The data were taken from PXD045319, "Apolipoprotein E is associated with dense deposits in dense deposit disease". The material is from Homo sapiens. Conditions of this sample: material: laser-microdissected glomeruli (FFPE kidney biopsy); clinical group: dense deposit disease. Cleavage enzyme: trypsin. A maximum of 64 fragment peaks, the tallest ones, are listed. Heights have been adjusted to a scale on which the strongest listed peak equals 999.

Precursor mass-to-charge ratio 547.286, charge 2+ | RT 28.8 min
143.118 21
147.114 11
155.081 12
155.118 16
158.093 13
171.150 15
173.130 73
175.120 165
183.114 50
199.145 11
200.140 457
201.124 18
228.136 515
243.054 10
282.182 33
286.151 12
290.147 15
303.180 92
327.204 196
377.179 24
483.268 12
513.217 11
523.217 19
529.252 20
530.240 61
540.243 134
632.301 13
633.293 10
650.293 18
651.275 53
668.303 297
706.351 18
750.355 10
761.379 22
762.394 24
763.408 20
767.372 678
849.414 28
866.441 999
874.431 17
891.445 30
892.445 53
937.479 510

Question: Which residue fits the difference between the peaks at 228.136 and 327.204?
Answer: A gap of 99.068 fits valine (V), residue mass 99.068.

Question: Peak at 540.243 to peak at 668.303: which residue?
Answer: Spacing 128.060 -> glutamine (Q), residue mass 128.059.

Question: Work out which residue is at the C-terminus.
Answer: Arginine (R)

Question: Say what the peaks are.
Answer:
ion	m/z
y1-NH3+	158.093
int. VV-CO	171.150
y1+	175.120
int. VV	199.145
a2+	200.140
b2+	228.136
y2+	290.147
b3+	327.204
y3+	377.179
y4-NH3+	523.217
y4+	540.243
y5-H2O+	650.293
y5-NH3+	651.275
y5+	668.303
y6+	767.372
y7-NH3+	849.414
y7+	866.441
y8+	937.479

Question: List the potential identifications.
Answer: [Carbamidomethyl]-VAVVQYSDR
Conf.: 85%

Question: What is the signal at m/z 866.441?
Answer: The peak at m/z 866.441 belongs to y7+, i.e. the last 7 residues (VVQYSDR), charge 1+.